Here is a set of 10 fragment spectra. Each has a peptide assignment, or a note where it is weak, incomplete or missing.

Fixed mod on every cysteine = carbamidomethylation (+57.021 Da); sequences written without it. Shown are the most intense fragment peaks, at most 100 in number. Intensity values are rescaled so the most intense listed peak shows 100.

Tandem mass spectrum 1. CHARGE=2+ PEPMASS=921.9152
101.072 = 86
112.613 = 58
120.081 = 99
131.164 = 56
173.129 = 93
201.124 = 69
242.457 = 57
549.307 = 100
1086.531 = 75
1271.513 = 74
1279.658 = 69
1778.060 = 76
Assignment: ISCWRM[Oxidation]AEDELFNR
ID confidence: low, 60%
Ions assigned:
ion	m/z
imm F	120.081
a2	173.129
b2	201.124
y4	549.307

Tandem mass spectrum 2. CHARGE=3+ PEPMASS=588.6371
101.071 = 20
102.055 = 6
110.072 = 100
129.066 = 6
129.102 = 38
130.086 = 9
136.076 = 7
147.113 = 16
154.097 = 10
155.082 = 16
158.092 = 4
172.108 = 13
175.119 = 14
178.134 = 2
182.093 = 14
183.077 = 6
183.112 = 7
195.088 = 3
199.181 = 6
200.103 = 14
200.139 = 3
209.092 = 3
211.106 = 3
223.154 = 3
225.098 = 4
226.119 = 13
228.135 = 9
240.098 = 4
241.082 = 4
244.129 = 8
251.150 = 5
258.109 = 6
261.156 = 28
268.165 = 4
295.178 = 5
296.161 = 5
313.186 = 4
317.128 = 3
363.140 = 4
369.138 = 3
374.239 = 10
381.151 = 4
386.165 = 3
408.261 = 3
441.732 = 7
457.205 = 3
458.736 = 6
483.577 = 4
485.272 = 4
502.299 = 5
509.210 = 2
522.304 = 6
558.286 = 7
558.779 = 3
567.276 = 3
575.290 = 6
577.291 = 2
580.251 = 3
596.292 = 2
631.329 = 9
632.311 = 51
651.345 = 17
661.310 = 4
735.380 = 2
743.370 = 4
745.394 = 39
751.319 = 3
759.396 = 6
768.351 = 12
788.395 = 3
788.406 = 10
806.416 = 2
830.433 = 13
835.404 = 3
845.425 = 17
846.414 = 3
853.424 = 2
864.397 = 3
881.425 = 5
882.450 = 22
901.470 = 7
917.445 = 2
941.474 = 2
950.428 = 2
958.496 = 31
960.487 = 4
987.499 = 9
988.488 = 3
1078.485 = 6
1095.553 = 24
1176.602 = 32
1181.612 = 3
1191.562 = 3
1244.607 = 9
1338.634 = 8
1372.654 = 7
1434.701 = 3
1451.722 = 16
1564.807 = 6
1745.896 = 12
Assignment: QALLNEHGAAQEQLNK
ID confidence: high, 99%
Calculated monoisotopic mass: 1762.8962 Da
Error: -3.8 ppm
Ions assigned:
ion	m/z
a1	101.071
imm E	102.055
imm H	110.072
internal GA	129.066
y1-H2O	129.102
y1-NH3	130.086
y1	147.113
a2	172.108
b2-H2O	182.093
b2-NH3	183.077
internal HG	195.088
b2	200.103
internal LN-CO	200.139
internal LN	228.135
internal QE-H2O	240.098
y2-NH3	244.129
internal QE	258.109
y2	261.156
b3-H2O	295.178
b3-NH3	296.161
b3	313.186
internal NEH-H2O	363.140
y3	374.239
internal NEH	381.151
internal QEQ	386.165
b4-H2O	408.261
internal AQEQ	457.205
b9-H2O^2+	458.736
y4-NH3	485.272
y4	502.299
b5-H2O	522.304
b11-H2O^2+	558.286
b11-NH3^2+	558.779
b6-H2O	651.345
y12-NH3^2+	661.310
b14-H2O^2+	743.370
y6	759.396
b7-H2O	788.406
b7	806.416
y7	830.433
b8-H2O	845.425
b8-NH3	846.414
prec^2+	882.450
y8	901.470
b9-NH3	917.445
y9-NH3	941.474
y9	958.496
b10-H2O	987.499
b10-NH3	988.488
y10	1095.553
b12-H2O	1244.607
y12	1338.634
b13-H2O	1372.654
y13-NH3	1434.701
y13	1451.722
y14	1564.807

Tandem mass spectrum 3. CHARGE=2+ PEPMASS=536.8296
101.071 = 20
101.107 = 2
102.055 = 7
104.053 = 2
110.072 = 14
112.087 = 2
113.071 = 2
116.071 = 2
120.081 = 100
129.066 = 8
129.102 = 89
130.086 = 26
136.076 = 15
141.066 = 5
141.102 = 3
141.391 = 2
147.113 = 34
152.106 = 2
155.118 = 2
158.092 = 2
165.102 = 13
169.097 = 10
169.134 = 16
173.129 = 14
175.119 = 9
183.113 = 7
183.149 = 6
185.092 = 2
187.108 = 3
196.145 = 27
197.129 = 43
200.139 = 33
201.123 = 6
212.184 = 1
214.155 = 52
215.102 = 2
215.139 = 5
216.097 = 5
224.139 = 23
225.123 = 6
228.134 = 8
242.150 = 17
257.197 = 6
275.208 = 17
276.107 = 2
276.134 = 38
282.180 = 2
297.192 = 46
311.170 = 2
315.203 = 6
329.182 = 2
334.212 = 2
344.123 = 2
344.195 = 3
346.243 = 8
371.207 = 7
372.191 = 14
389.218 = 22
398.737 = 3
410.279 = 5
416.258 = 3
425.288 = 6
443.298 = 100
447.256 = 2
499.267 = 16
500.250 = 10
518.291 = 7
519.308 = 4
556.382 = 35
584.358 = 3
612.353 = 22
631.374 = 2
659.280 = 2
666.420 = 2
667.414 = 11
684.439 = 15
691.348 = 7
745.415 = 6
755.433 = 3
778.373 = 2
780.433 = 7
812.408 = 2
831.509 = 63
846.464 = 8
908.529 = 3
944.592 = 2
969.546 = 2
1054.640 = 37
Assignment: QLFQLPAKK
ID confidence: high, 99%
Calculated monoisotopic mass: 1071.6441 Da
Error: +0.5 ppm
Ions assigned:
ion	m/z
a1	101.071
imm K	101.107
imm F	120.081
y1-H2O	129.102
y1-NH3	130.086
internal PA-CO	141.102
y1	147.113
internal PA	169.097
internal AK	200.139
a2	214.155
b2-H2O	224.139
b2-NH3	225.123
b2	242.150
y2-H2O	257.197
y2	275.208
internal FQ	276.134
internal LPA	282.180
internal PAK	297.192
y6-NH3^2+	334.212
y3	346.243
b3-H2O	371.207
b3-NH3	372.191
b3	389.218
internal LPAK	410.279
y7^2+	416.258
y4-H2O	425.288
y4	443.298
b4-H2O	499.267
b4-NH3	500.250
y5	556.382
b5-H2O	612.353
y6-NH3	667.414
y6	684.439
b7-H2O	780.433
y7	831.509
b8-H2O	908.529
y8	944.592

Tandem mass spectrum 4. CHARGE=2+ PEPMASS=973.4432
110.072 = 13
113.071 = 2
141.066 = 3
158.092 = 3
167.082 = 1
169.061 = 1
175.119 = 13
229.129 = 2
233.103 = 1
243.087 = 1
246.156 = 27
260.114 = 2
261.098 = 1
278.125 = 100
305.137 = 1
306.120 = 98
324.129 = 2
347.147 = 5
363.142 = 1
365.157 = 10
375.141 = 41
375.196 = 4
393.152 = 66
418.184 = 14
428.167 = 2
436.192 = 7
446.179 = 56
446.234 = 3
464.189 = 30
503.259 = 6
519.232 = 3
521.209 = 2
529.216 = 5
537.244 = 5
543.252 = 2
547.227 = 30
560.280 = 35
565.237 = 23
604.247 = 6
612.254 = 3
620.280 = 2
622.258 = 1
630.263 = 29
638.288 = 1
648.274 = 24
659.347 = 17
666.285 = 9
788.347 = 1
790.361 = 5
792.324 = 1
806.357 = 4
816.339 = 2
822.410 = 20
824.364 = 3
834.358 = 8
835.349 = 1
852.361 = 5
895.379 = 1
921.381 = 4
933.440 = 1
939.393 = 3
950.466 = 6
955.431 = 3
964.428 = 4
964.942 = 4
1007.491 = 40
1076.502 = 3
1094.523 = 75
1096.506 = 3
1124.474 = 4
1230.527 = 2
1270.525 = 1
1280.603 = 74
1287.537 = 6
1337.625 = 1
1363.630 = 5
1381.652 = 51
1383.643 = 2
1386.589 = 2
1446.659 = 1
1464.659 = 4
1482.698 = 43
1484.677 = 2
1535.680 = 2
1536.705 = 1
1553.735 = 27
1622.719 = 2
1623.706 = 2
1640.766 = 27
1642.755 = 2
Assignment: AHAGPGAFKCPDCPFSAR
ID confidence: low, 45%
Ions assigned:
ion	m/z
imm H	110.072
y1-NH3	158.092
y1	175.119
y2-NH3	229.129
y2	246.156
y5-NH3	560.280
y7-H2O	834.358
y7-NH3	835.349
y7	852.361
prec-H2O^2+	964.428
prec-NH3^2+	964.942
b11-H2O	1076.502
b11	1094.523

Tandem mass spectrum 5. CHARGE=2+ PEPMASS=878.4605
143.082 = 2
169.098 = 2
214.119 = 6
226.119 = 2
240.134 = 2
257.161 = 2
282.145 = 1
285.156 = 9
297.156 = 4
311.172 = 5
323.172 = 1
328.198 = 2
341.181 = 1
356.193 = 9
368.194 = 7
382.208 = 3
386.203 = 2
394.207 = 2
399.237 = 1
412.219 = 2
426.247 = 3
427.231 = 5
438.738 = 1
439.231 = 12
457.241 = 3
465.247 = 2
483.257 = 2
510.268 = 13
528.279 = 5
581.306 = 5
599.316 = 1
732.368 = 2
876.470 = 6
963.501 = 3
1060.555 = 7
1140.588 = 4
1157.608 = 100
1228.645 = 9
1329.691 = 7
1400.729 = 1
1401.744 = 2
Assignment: AAAAAATAPPSPGPAQPGPR
ID confidence: high, 99%
Calculated monoisotopic mass: 1754.9064 Da
Error: +0.0 ppm
Ions assigned:
ion	m/z
b2	143.082
internal AP	169.098
b3	214.119
internal QP	226.119
a4	257.161
internal PPS	282.145
b4	285.156
internal PAQ	297.156
internal PGPA	323.172
a5	328.198
internal ATAP	341.181
b5	356.193
internal PAQP	394.207
a6	399.237
y4	426.247
b6	427.231
b7-H2O	510.268
b7	528.279
b8-H2O	581.306
b8	599.316
y9	876.470
y10	963.501
y11	1060.555
y12-NH3	1140.588
y12	1157.608
y13	1228.645
y14	1329.691
y15	1400.729

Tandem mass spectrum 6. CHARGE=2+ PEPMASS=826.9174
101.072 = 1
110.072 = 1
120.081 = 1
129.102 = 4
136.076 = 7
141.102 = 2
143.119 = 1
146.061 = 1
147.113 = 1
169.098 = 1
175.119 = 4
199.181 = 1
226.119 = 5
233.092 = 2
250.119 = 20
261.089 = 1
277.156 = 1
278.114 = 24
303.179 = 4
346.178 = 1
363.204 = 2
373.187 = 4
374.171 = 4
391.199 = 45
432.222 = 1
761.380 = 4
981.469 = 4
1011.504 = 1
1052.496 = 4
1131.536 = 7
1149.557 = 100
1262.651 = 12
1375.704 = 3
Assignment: NYLLPAGYSLEEQR
ID confidence: high, 99%
Calculated monoisotopic mass: 1651.8206 Da
Error: -0.2 ppm
Ions assigned:
ion	m/z
imm Q	101.072
imm Y	136.076
internal PA-CO	141.102
internal PA	169.098
y1	175.119
internal PAG	226.119
a2	250.119
b2-NH3	261.089
internal YL	277.156
b2	278.114
y2	303.179
a3	363.204
b3-H2O	373.187
b3-NH3	374.171
b3	391.199
y3	432.222
y6	761.380
y8	981.469
y9	1052.496
y10-H2O	1131.536
y10	1149.557
y11	1262.651

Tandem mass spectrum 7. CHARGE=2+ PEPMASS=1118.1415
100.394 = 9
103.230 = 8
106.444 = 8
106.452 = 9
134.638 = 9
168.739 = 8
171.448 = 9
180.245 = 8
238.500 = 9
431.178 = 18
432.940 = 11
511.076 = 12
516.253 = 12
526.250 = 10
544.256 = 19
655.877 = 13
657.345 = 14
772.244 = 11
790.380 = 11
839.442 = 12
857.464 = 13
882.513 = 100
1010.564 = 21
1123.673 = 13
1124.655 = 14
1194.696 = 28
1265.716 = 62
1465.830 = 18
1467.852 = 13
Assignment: TEEAILISLAALQPGLIQAGAR
ID confidence: fairly high, 90%
Calculated monoisotopic mass: 2234.2634 Da
Error: +2.2 ppm
Ions assigned:
ion	m/z
b4	431.178
b5-H2O	526.250
b5	544.256
b6	657.345
b8-H2O	839.442
b8	857.464
y9	882.513
y10	1010.564
y11	1123.673
y12	1194.696
y13	1265.716
y15	1465.830

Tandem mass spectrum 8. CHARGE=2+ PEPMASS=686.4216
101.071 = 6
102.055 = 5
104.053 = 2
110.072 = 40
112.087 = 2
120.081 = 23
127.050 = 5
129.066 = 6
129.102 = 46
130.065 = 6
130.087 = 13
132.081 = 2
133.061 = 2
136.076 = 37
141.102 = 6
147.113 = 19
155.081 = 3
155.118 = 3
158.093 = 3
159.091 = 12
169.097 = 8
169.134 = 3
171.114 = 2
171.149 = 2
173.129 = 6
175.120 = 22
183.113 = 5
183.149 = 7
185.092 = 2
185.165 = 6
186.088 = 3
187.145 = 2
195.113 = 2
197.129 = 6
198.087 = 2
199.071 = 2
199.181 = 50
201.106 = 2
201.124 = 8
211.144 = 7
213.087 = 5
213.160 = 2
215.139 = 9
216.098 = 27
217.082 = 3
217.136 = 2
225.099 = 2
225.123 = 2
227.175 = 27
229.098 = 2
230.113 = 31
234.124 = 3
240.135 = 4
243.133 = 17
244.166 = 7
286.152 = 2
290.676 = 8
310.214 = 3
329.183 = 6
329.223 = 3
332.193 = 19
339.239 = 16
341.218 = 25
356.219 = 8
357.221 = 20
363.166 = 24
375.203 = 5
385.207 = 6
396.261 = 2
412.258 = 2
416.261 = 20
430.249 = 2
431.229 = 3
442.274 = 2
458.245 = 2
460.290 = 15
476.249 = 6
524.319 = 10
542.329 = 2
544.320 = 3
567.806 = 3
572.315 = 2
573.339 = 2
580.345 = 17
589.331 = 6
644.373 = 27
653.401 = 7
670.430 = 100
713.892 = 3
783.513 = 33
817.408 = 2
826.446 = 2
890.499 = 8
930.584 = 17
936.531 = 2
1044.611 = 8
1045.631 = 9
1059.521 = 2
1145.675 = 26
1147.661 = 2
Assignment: LLTNFLPLKGQK
ID confidence: high, 99%
Calculated monoisotopic mass: 1370.8286 Da
Error: +0.1 ppm
Ions assigned:
ion	m/z
imm Q	101.071
imm F	120.081
y1-H2O	129.102
y1-NH3	130.087
y1	147.113
a2	199.181
b2	227.175
b3-H2O	310.214
internal LTN	329.183
y3	332.193
internal PLK	339.239
internal TNF	363.166
internal NFL	375.203
internal PLKG	396.261
b4	442.274
y4	460.290
internal LTNF	476.249
internal PLKGQ	524.319
b5-NH3	572.315
y10^2+	573.339
b5	589.331
y6-NH3	653.401
y6	670.430
y7	783.513
y8	930.584
y9	1044.611
y10	1145.675

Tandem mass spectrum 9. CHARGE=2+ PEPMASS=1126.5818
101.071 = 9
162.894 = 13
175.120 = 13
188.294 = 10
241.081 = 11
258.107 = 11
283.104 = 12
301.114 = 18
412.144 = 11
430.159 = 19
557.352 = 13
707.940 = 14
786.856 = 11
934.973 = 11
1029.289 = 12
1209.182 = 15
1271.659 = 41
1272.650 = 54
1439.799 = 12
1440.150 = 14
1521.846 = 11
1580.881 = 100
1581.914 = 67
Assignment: DGQELEPLVGEQLLQLWER
ID confidence: fairly high, 90%
Calculated monoisotopic mass: 2251.1485 Da
Error: +0.3 ppm
Ions assigned:
ion	m/z
imm Q	101.071
y1	175.120
internal QE	258.107
b3-H2O	283.104
b3	301.114
b4-H2O	412.144
b4	430.159
y10	1271.659
y13	1580.881

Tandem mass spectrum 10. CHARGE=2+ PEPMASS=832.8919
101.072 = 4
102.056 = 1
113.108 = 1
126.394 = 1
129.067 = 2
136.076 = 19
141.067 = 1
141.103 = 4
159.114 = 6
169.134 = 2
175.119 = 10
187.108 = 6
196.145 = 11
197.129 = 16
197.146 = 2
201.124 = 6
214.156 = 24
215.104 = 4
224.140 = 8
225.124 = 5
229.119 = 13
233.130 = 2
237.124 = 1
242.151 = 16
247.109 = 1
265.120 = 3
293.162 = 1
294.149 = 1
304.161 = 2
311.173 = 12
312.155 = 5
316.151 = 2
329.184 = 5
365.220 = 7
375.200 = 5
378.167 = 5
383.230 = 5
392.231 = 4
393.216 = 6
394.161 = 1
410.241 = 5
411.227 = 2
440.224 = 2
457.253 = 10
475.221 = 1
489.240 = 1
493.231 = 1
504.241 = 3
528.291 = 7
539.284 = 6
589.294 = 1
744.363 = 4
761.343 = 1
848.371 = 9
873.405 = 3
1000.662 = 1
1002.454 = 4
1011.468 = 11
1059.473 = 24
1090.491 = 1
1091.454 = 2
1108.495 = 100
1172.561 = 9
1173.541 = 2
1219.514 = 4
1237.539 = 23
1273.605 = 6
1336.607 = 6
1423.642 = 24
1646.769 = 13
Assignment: QLSVEPYSQEEAER
ID confidence: high, 99%
Calculated monoisotopic mass: 1663.7689 Da
Error: +0.2 ppm
Ions assigned:
ion	m/z
a1	101.072
imm E	102.056
imm Y	136.076
internal SV-CO	159.114
y1	175.119
internal SV	187.108
internal LS	201.124
a2	214.156
b2-H2O	224.140
b2-NH3	225.124
internal VE	229.119
b2	242.151
y2	304.161
b3-H2O	311.173
b3-NH3	312.155
internal SVE	316.151
b3	329.184
y3	375.200
b4-H2O	410.241
b4-NH3	411.227
internal VEPY	489.240
y4	504.241
b5-H2O	539.284
y6	761.343
y7	848.371
y9-H2O	1090.491
y9	1108.495
y10	1237.539
y11	1336.607
y12	1423.642

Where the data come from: The sample analysed here came from Homo sapiens. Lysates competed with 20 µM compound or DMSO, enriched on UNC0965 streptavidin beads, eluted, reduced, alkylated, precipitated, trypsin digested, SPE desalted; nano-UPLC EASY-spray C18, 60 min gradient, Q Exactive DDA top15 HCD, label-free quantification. The digestion used trypsin. Instrument for these spectra: Q Exactive. Fragment m/z values are singly charged equivalents where a charge could be assigned, and as recorded otherwise.